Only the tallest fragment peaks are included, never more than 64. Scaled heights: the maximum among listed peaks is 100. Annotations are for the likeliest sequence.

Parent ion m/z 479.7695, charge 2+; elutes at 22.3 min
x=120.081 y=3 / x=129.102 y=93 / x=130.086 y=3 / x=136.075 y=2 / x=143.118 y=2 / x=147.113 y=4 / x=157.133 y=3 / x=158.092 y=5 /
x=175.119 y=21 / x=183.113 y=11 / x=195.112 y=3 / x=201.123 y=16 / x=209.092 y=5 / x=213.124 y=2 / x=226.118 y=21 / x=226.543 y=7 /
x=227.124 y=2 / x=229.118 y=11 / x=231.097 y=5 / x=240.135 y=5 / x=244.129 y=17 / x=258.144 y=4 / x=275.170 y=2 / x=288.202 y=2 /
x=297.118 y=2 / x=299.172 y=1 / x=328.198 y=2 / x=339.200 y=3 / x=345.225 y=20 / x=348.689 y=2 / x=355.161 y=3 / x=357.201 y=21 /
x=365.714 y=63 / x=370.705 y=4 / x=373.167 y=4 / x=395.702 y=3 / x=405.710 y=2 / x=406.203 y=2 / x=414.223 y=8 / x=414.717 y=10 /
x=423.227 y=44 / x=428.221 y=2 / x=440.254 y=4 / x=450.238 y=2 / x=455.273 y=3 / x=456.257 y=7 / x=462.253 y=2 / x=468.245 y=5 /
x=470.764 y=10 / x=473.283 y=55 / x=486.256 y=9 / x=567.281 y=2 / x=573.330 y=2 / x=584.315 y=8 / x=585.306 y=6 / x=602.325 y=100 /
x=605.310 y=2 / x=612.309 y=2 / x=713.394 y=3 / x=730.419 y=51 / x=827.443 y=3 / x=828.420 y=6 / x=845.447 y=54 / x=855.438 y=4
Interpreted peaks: y1 +R (175.119); y2 +L (288.202); y3 +G (345.225); y4 +Q (473.283); y5 +E (602.325); y6 +K (730.419); y6++ (365.714); y7 +D (845.447); y7++ (423.227); b2 +LD (229.118); b4 +KE (486.256); y1-NH3 (158.092); y3-NH3 (328.198); y4-H2O (455.273); y4-NH3 (456.257); y5-H2O (584.315); y6-NH3 (713.394); y6-NH3++ (357.201); y7-H2O (827.443); y7-NH3 (828.420); y7-H2O++ (414.223); y7-NH3++ (414.717); b3-H2O (339.200); b4-H2O (468.245); a2 (201.123); parent-H2O++ (470.764); KE-H2O internal (240.135); DK internal (244.129); KE internal (258.144); QGL internal (299.172)
Assignment: LDKEQGLR (very high)
Formula: C40H71N13O14 | Theoretical neutral mass: 957.5243 Da | Error: +0.1 ppm | Matched intensity: 72% | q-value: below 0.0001 | Protein: Phosphotransacetylase (Ferpe_2063, H9UF16) | Location: 105-112 | Species: Fervidobacterium pennivorans | Observed mass: 957.524 Da | Cleavage: one end was not made by the enzyme

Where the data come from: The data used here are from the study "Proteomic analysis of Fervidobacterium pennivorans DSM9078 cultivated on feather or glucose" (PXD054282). This one is from Fervidobacterium pennivorans DSM 9078. Conditions of this sample: strain: DSM 9078; genome: CP003260. The proteins underwent trypsin digestion. MS instrument: Orbitrap Exploris 480.